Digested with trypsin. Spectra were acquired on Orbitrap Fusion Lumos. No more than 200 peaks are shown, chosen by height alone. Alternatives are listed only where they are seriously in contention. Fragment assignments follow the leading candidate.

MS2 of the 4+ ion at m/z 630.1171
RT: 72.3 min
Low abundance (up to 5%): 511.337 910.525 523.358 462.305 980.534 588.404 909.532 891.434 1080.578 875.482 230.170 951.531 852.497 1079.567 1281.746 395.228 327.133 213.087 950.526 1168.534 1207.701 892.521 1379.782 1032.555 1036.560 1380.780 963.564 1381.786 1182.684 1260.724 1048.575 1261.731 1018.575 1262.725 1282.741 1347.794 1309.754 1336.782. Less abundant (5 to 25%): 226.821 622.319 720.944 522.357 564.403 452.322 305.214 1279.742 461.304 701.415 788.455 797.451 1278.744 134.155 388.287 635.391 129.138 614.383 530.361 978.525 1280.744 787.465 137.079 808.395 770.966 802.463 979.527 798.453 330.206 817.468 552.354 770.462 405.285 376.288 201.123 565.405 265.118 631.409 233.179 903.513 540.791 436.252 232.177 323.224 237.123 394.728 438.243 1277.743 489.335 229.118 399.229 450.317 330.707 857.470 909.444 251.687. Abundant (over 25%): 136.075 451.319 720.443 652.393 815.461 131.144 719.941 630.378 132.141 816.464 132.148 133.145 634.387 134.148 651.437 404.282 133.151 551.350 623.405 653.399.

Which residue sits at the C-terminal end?
K (lysine).

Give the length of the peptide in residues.
13 residues.

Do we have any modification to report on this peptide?
Yes, report a TMTpro tag on the N-terminus, a TMTpro tag on K8 and a TMTpro tag on K13.

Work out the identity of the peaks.
451.319,y1 +K[TMTpro]
564.403,y2 +I
651.437,y3 +S
719.941,y7(2+)
770.462,y8(2+) +T
404.282,b1 +[TMTpro]-V
551.350,b2 +F
652.393,b3 +T
815.461,b4 +Y
978.525,b5 +Y
1079.567,b6 +T
1048.575,y12-H2O(2+)
634.387,b3-H2O
797.451,b4-H2O
376.288,a1
787.465,a4
950.526,a5
201.123,internal SI
237.123,internal TY-CO
265.118,internal TY
327.133,internal YY
530.361,internal PK[TMTpro]
631.409,internal TPK[TMTpro]
875.482,internal PK[TMTpro]EES
136.075,imm Y
305.214,intact tag
129.138,reporter ion
131.144,reporter ion
132.141,reporter ion
132.148,reporter ion
133.145,reporter ion
133.151,reporter ion
134.148,reporter ion
134.155,reporter ion
137.079,imm Y 13C
405.285,b1 13C
452.322,y1 13C
552.354,b2 13C
565.405,y2 13C
635.391,b3-H2O 13C
653.399,b3 13C
720.443,y7(2+) 13C
720.944,y7(2+) 13C2
770.966,y8(2+) 13C
798.453,b4-H2O 13C
816.464,b4 13C
817.468,b4 13C2
979.527,b5 13C
980.534,b5 13C2
1080.578,b6 13C

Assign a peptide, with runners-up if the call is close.
  [TMTpro]-VFTYYTPK[TMTpro]EESIK[TMTpro], 0.99

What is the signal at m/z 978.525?
You are looking at b5 at m/z 978.525, which corresponds to the first 5 residues (VFTYY), charge 1+.

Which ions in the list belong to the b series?
b1, b2, b3, b4, b5 and b6.